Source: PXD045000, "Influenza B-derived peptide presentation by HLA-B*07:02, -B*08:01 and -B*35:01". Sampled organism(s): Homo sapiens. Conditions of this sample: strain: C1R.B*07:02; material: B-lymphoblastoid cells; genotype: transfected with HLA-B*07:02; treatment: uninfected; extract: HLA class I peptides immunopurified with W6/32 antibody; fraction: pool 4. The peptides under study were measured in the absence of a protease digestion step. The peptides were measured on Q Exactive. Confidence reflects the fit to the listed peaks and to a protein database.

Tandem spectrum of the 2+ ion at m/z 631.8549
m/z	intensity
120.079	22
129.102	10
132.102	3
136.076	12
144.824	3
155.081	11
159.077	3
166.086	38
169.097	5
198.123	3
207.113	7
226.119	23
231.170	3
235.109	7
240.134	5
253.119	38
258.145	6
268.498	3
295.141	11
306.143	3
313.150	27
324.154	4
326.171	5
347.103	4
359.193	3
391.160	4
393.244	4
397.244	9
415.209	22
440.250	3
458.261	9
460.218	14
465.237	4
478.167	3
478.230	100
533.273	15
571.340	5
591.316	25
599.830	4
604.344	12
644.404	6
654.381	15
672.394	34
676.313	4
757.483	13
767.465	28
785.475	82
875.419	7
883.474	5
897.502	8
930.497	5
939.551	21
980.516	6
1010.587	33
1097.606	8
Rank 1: KETVTILPGASF
Estimated probability: 99%
Modified residues: none
Error: +2.7 ppm
Explained intensity: 74%
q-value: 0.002
Protein's organism: Homo sapiens
Peak assignments:
120.079,imm(F)
155.081,int PG
159.077,int AS
166.086,y1
226.119,int PGA
235.109,y2-H2O
240.134,b2-H2O
253.119,y2
258.145,b2
306.143,y3-H2O
313.150,int PGAS
324.154,y3
359.193,b3
393.244,b7++
440.250,b4-H2O
458.261,b4
460.218,y5-H2O
478.230,y5
591.316,y6
654.381,b6-H2O
672.394,b6
757.483,a7
767.465,b7-H2O
785.475,b7
939.551,b9
1010.587,b10